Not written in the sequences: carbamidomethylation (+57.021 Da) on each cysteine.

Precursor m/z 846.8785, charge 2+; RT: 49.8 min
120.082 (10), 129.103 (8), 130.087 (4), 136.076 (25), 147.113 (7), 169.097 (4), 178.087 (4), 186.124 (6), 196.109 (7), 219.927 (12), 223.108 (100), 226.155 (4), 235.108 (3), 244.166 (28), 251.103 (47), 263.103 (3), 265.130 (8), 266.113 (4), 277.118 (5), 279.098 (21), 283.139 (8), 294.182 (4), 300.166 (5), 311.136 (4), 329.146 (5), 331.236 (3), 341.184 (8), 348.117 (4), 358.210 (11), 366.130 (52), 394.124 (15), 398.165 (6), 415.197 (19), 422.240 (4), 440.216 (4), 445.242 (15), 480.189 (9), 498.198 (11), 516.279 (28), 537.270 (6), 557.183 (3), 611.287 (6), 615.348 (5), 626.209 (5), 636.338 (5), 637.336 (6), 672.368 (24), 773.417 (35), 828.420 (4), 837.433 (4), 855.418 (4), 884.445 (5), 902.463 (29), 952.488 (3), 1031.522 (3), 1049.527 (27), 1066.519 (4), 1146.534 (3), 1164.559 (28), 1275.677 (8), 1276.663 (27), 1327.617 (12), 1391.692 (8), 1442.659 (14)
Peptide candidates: {"SYDYDFETGVASNPK": "90%"}
Modifications: none | Calculated monoisotopic mass: 1691.7315 Da | Precursor mass error: +6.5 ppm | Matched intensity: 73% | Cleavages seen: 13 of 14 | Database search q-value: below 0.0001
Fragment assignments: 120.08 [imm F], 129.10 [y1-H2O], 130.09 [y1-NH3], 136.08 [imm Y], 147.11 [y1], 223.11 [a2], 226.16 [y2-H2O], 235.11 [internal-DF-CO], 244.17 [y2], 251.10 [b2], 263.10 [internal-DF], 277.12 [internal-FE], 279.10 [internal-YD], 341.18 [y3-NH3], 348.12 [b3-H2O], 358.21 [y3], 366.13 [b3], 394.12 [internal-DYD], 445.24 [y4], 516.28 [y5], 615.35 [y6], 626.21 [b5-H2O], 672.37 [y7], 773.42 [y8], 884.45 [y9-H2O], 902.46 [y9], 1031.52 [y10-H2O], 1049.53 [y10], 1164.56 [y11], 1327.62 [y12], 1442.66 [y13]

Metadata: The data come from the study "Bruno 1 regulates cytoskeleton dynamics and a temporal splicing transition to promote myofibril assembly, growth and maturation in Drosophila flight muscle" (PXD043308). Sample source (organism): Drosophila melanogaster. Protease used: trypsin. Fragmentation: HCD; instrument: Q Exactive HF.